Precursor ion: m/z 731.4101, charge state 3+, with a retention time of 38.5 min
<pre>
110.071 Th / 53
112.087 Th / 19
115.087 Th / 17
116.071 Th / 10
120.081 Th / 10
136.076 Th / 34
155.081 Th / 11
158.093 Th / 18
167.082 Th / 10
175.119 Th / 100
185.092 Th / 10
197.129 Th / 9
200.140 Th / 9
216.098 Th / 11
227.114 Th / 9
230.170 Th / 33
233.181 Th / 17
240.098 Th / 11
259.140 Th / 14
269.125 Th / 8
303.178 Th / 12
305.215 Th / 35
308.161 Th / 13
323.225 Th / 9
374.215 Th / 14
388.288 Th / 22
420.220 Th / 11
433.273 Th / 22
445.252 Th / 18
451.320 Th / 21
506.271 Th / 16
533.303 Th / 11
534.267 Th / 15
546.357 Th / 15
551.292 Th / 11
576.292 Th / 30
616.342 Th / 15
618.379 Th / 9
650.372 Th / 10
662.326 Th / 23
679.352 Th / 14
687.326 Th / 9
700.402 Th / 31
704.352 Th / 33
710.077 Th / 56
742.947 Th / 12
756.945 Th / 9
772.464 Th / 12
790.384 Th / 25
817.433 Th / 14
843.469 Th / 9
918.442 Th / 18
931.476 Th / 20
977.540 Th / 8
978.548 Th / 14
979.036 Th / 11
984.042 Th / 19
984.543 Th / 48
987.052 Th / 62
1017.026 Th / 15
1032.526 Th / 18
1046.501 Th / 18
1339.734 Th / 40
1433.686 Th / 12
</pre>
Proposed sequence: [+304.2071]-QISRPSAAGINLM[+15.9949]IGSTR
P(correct): 90%
Other candidates: -
Formula: C86[13C]7H163N27[15N]2O29S
Matched intensity: 35%
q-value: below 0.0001
Taxon: Homo sapiens
Stretches of unproven order: S3-N11, G15-T17
Labelled peaks: 112.087 -> imm. R-NH3 | 158.093 -> y1-NH3 | 175.119 -> y1 | 259.140 -> y2-NH3 | 305.215 -> tag ion | 420.220 -> y4 | 433.273 -> b1 | 533.303 -> y5 | 546.357 -> b2 | 616.342 -> y6-CH4SO | 662.326 -> y6-H2O | 700.402 -> b11(2+) | 710.077 -> precursor-CH4SO(3+) | 756.945 -> b12(2+) | 772.464 -> b4-NH3 | 843.469 -> y8-CH4SO | 1339.734 -> y14-CH4SO

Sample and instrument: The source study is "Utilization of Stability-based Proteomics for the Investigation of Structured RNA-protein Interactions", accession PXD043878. Taxon: Homo sapiens. Experimental condition: strain: LNCaP; material: nuclear lysate. Digestion enzyme: trypsin. Instrument = Orbitrap Exploris 480; fragmentation = HCD.